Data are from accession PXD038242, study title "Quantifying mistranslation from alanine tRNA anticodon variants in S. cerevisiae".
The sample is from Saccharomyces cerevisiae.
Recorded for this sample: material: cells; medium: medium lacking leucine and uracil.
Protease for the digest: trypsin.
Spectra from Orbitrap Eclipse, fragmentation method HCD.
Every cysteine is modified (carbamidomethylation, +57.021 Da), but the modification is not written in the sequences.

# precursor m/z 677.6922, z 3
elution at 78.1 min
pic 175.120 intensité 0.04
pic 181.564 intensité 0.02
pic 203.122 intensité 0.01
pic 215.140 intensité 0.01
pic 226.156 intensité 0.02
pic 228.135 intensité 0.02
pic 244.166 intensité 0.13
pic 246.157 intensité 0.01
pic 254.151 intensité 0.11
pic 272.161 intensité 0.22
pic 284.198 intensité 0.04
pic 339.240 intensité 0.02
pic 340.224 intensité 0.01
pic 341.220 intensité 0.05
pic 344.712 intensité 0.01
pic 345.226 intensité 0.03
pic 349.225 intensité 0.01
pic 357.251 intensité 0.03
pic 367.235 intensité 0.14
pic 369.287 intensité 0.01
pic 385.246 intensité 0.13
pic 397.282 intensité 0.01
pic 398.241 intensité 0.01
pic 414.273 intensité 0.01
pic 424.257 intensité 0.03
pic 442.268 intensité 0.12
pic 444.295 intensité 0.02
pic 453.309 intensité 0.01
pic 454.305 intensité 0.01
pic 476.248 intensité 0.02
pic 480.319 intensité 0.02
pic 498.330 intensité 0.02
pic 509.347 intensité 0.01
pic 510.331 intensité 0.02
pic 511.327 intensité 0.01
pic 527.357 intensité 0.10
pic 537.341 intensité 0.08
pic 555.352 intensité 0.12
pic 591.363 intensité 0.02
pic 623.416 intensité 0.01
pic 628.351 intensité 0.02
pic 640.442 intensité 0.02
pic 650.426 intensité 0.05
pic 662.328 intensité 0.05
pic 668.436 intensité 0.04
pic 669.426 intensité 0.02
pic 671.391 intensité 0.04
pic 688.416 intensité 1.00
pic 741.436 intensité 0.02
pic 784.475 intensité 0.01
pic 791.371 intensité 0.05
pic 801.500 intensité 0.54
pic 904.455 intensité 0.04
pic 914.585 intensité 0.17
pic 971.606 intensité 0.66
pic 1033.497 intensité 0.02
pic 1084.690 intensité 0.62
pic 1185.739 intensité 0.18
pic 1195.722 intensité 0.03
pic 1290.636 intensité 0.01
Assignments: 175.120 (y(1)) | 246.157 (y(2)) | 476.248 (y(4)) | 662.328 (y(5)) | 791.371 (y(6)) | 904.455 (y(7)) | 1033.497 (y(8)) | 1290.636 (y(10)) | 628.351 (b(6)) | 741.436 (b(7)) | 203.122 (a(2))
Plausible peptides:
1. MVAK(ac)GVISK(ac)ELEWTEAR, probability 25%
2. none of these, probability 75%